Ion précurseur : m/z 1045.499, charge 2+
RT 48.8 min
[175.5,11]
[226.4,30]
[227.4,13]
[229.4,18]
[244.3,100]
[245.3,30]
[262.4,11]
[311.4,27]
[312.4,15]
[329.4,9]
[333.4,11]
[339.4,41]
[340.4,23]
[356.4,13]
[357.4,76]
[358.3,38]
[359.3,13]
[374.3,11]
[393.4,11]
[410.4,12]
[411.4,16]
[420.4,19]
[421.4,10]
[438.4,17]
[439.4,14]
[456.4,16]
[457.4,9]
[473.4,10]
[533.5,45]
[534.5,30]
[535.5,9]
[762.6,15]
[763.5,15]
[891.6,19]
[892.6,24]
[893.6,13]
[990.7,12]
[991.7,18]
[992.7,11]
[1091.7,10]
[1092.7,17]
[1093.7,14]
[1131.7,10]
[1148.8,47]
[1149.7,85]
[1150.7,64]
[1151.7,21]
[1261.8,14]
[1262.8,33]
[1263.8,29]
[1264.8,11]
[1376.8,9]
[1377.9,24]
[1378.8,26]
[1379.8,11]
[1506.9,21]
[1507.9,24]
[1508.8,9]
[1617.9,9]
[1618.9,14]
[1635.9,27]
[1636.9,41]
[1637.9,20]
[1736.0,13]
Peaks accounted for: 262.4 is y2; 333.4 is y3; 420.4 is y4; 533.5 is y5; 762.6 is y7; 891.6 is y8; 990.7 is y9; 1091.7 is y10; 1148.8 is y11; 1261.8 is y12; 1376.8 is y13; 244.3 is b2; 357.4 is b3; 456.4 is b4; 1131.7 is y11-NH3; 1617.9 is y15-NH3; 226.4 is b2-H2O; 339.4 is b3-H2O; 438.4 is b4-H2O; 329.4 is a3
Peptide candidates: {"ENLVEEDIGTVENDLSASR": "high"}
Modifications: none | Formula: C85H140N24O37 | Calculated mass: 2088.9811 Da | Matched intensity: 36% | Backbone bonds with an ion: 14 of 18 | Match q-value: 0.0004 | Protein: Heat shock protein 83 (412150, A0A7M7R608) | Position in protein: 21-39 | Protein's organism: Apis mellifera | Specificity: one end was not made by the enzyme

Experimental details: Material from Apis mellifera was analysed. Sample details: material: hemocytes; extract: cell-surface tryptic shaving peptides. Proteins were cut into peptides with trypsin. Recorded with HCD fragmentation (instrument: Orbitrap Exploris 240). Fragments were measured at unit resolution, so match them within 0.5 m/z.